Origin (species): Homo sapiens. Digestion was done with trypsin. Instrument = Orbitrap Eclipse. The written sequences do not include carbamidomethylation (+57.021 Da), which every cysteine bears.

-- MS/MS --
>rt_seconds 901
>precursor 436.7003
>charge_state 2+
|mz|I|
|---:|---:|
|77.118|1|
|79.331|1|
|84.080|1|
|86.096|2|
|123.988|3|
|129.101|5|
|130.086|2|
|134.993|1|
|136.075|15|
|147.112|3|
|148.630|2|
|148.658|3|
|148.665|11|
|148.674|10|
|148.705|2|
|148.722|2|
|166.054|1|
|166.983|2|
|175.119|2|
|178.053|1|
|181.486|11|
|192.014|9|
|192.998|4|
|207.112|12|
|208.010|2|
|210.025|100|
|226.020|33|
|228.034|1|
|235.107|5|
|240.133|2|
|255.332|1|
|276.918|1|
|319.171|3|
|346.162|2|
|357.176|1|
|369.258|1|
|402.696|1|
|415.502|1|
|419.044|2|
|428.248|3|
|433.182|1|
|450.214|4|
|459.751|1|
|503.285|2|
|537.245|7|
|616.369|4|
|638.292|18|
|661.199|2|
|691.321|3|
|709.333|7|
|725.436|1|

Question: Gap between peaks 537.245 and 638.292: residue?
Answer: Delta = 101.047; match: threonine (T) (residue mass 101.048).

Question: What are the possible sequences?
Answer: YATSMGSR (0.99)

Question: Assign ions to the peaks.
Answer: 175.119 (y1+), 319.171 (y3+), 450.214 (y4+), 537.245 (y5+), 638.292 (y6+), 709.333 (y7+), 235.107 (b2+), 433.182 (y4-NH3+), 691.321 (y7-H2O+), 346.162 (y7-H2O++), 207.112 (a2+), 136.075 (Y immonium)

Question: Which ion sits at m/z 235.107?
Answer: Ion: b2+. m/z: 235.107. Corresponds to the first 2 residues (YA), charge 1+.